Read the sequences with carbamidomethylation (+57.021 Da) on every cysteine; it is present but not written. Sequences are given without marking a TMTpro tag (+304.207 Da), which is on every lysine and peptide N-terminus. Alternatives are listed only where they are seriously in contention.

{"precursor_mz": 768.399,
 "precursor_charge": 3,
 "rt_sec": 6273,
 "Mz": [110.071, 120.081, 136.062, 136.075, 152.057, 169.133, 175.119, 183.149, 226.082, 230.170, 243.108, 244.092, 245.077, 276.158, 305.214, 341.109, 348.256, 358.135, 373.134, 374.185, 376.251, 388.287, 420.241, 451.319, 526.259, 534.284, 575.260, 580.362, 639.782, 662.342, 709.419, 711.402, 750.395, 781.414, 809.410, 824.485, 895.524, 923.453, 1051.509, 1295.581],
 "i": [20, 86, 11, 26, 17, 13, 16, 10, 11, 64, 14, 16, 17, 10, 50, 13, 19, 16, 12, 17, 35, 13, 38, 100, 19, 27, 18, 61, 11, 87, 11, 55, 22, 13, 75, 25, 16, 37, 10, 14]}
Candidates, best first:
#1 N[Deamidated]NQFNQDELALMEK - highly likely, 95%
Modifications: deamidation on N1
Formula: C87[13C]14H161N21[15N]4O33S
Matched intensity: 67%
Bond coverage: 12 of 13
Protein: Tumor necrosis factor alpha-induced protein 8 (TNFAIP8, O95379)
Measured neutral mass: 2302.175 Da
Stretches of unproven order: D7-E8
Assigned peaks:
m/z 451.319: y1
m/z 580.362: y2
m/z 711.402: y3
m/z 824.485: y4
m/z 895.524: y5
m/z 420.241: b1
m/z 534.284: b2
m/z 662.342: b3
m/z 809.410: b4
m/z 923.453: b5
m/z 1051.509: b6
m/z 1295.581: b8
m/z 781.414: a4
m/z 243.108: int. NQ
m/z 244.092: int. QD
m/z 245.077: int. DE
m/z 358.135: int. NQD
m/z 373.134: int. QDE
m/z 120.081: F immonium
m/z 305.214: whole tag

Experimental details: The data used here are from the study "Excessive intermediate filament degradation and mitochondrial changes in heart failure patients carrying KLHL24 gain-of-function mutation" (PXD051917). The biological material was derived from Homo sapiens. Protease for the digest: trypsin. Acquisition details: instrument Orbitrap Exploris 480, fragmentation HCD.